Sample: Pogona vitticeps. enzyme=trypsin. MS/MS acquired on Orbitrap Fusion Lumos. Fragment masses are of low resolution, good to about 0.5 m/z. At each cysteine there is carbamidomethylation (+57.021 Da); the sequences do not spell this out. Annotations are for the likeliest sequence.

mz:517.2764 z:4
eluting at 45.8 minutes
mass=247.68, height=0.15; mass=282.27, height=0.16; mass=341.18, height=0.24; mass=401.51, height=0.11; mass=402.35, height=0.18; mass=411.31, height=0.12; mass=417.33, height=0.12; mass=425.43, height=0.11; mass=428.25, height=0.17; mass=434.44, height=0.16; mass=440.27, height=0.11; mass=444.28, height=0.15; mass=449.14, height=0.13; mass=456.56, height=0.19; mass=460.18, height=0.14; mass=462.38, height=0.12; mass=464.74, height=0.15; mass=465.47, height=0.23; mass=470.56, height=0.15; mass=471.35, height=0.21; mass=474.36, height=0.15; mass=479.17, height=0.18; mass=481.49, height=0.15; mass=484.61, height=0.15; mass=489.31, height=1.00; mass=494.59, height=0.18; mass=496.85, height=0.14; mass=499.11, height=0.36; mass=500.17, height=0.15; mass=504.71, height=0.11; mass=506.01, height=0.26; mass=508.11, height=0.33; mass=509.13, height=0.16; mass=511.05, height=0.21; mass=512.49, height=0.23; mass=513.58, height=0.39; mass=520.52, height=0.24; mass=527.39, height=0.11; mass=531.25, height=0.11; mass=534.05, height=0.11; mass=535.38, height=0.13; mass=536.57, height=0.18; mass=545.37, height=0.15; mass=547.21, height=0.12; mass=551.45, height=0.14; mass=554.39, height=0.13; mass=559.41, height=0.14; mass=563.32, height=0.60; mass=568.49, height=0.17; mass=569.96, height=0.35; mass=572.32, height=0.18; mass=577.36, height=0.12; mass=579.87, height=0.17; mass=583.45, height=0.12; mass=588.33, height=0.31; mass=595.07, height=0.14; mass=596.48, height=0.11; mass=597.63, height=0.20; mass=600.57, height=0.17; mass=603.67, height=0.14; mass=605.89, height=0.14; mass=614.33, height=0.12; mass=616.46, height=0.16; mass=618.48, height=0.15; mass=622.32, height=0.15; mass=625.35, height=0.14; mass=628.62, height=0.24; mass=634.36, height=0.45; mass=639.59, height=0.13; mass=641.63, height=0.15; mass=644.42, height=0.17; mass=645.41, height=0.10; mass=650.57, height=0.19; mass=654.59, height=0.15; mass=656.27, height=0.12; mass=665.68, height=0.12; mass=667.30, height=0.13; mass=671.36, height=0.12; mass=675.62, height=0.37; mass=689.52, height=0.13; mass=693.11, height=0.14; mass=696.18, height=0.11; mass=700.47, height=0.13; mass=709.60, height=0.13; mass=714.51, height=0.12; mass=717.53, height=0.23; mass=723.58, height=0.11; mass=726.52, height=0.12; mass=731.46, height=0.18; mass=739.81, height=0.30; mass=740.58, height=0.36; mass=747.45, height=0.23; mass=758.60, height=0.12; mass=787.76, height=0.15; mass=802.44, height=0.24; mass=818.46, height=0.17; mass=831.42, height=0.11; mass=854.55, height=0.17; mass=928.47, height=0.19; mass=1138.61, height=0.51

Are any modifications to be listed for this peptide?
Modifications to report: none.

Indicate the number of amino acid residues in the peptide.
Residues: 20.

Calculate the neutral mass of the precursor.
Using (m/z − 1.00728) × 4, the mass is 2065.076 Da.

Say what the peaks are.
489.31: y4+
588.33: y5+ +V
831.42: y7+ +NE
928.47: y8+ +P
520.52: b11++
1138.61: b12+ +V
569.96: b12++
618.48: b13++ +P
675.62: b14++ +N
402.35: b9++ or y3+

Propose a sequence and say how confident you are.
AGGVASGFRHVVPNEVSVQR
Confidence in the match: 0.99

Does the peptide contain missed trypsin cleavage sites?
No cut occurred after R9, so the count is 1.

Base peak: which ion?
m/z 489.31 corresponds to y4+, i.e. the last 4 residues (SVQR), charge 1+.

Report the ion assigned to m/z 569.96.
For m/z 569.96, the assignment is b12++: the first 12 residues (AGGVASGFRHVV), charge 2+.

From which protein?
Gelsolin (GSN, A0ABM5F7C1), residues 140 to 159.